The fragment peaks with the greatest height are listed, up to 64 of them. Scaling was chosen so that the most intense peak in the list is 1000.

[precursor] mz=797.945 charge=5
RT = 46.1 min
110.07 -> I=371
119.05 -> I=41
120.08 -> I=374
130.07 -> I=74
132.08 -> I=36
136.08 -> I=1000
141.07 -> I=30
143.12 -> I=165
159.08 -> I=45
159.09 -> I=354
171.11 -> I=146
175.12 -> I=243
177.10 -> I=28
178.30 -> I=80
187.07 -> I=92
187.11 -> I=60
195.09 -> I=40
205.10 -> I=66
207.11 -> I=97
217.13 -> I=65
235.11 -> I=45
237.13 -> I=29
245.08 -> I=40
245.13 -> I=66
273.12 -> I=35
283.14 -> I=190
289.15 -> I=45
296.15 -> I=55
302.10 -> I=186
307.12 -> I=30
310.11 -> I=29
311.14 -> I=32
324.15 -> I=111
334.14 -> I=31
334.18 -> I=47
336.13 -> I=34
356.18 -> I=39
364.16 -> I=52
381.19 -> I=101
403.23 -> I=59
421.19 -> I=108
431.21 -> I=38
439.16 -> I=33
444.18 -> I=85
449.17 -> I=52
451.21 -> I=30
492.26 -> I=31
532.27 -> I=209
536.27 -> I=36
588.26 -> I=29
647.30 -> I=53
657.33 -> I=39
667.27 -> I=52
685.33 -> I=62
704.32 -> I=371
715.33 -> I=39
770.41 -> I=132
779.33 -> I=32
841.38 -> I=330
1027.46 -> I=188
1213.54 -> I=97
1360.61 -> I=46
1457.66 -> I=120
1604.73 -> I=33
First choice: VAYFGEDVGM(+15.99)NSHHVHWHM(+15.99)DFPFWWHGDEIDR - 0.90
Elemental formula: C183H237N49O50S2
Theoretical neutral mass: 3984.6950 Da
Backbone bonds with an ion: 13 of 31
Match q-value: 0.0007
Species: Scylla paramamosain
Precursor neutral mass: 3984.689 Da
Stretches of unproven order: V1-A2, F4-D20, I30-D31
Ions assigned:
110.07,imm. H
120.08,imm. F
136.08,imm. Y
143.12,a2
159.08,internal GE-CO
159.09,imm. W
171.11,b2
175.12,y1
177.10,internal FG-CO
187.07,internal GE
195.09,internal HG
205.10,internal FG
207.11,internal AY-CO
217.13,internal FP-CO
235.11,internal AY
237.13,internal HV
245.08,internal ED
245.13,internal FP
273.12,y2-NH3
283.14,internal YF-CO
296.15,internal HW-CO
302.10,internal GED
310.11,internal HGD
311.14,internal YF
324.15,internal HW
334.14,internal FGE
334.18,b3
403.23,y3
421.19,y7^2
431.21,internal PFW
439.16,internal HGDE
449.17,internal FGED
532.27,y4
647.30,y5
704.32,y6
841.38,y7
1027.46,y8
1213.54,y9
1360.61,y10
1457.66,y11
1604.73,y12

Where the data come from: Source organism: Scylla paramamosain. Proteins were subjected to digestion with trypsin. MS instrument: Orbitrap Fusion Lumos | fragmentation: HCD.